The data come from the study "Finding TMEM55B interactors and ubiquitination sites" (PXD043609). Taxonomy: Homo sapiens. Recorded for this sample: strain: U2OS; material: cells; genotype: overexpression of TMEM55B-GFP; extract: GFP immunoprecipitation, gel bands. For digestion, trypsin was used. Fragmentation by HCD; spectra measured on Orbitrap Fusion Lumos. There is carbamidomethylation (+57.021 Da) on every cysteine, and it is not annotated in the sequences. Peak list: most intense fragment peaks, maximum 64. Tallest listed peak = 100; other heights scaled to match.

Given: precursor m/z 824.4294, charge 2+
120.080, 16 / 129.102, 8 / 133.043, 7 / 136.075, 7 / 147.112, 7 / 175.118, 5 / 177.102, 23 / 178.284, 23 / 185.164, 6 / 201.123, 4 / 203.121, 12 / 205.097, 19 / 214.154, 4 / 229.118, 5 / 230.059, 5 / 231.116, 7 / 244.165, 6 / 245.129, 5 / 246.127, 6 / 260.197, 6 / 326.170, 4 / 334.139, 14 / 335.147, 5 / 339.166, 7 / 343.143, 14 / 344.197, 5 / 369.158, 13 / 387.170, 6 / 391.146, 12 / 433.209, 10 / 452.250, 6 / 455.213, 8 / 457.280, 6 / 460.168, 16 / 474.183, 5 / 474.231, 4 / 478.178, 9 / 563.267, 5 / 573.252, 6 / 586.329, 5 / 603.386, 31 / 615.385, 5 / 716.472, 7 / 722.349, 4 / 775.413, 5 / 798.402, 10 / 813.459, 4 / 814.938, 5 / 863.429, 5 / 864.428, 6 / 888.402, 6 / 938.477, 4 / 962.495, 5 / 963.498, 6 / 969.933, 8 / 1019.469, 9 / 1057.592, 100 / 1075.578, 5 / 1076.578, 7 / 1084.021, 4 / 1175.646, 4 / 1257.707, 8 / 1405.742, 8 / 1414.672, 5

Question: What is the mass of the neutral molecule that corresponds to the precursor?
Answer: With 1.00728 as the proton mass, (m/z − 1.00728) × 2 = 1646.844 Da.

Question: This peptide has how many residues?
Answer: 14 residues.

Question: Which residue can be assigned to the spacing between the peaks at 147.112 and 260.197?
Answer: The gap comes to 113.085. The residue that fits is leucine or isoleucine (L/I), residue mass 113.084.

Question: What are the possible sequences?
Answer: MVCSIPEDIPFVLK (0.99)

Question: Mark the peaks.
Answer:
immonium F: 120.080
y1-H2O: 129.102
immonium C(cam): 133.043
y1: 147.112
a2: 203.121
b2: 231.116
y2: 260.197
int DIP: 326.170
int PFV: 344.197
b3: 391.146
int IPED: 455.213
int IPFV: 457.280
b4-H2O: 460.168
b4: 478.178
b5-H2O: 573.252
y5: 603.386
y6: 716.472
y9: 1057.592
y11: 1257.707

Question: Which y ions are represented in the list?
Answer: y1, y2, y5, y6, y9 and y11.